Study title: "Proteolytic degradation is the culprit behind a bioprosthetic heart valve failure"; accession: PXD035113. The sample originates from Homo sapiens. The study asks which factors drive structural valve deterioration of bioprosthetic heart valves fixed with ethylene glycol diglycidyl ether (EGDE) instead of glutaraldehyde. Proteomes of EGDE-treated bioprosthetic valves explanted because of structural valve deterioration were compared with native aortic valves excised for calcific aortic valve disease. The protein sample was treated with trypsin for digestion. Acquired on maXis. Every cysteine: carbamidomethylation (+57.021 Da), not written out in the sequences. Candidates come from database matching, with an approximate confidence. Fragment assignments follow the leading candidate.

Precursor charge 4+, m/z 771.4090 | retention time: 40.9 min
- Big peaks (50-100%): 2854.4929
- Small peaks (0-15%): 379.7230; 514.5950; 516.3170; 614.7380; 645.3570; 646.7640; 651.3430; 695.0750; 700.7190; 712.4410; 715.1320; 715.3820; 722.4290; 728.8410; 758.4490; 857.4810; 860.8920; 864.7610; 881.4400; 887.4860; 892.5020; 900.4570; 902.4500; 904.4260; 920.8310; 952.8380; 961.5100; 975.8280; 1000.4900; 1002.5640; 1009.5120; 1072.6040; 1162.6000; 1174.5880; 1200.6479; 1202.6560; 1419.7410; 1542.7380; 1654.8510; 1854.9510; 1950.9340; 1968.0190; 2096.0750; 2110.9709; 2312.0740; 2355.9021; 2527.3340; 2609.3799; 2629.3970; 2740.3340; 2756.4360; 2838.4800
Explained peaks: {"y6^2": 379.72, "y4": 516.32, "y5": 645.36, "b6-18": 651.34, "y6": 758.45, "y7": 887.49, "b20^2": 1162.60, "y22-18": 2609.38, "y23": 2756.44}
Candidate sequences:
1) DLPETLNELHLDHNKIQAIELEDLLR picked at isotope +1 (25%)
2) DLPETLNELHLDHNKIQ(deam)AIELEDLLR (25%)
A deamidated peptide is hard to tell from a heavier isotope of the unmodified one.
Measured neutral mass: 3081.607 Da (M+1 peak)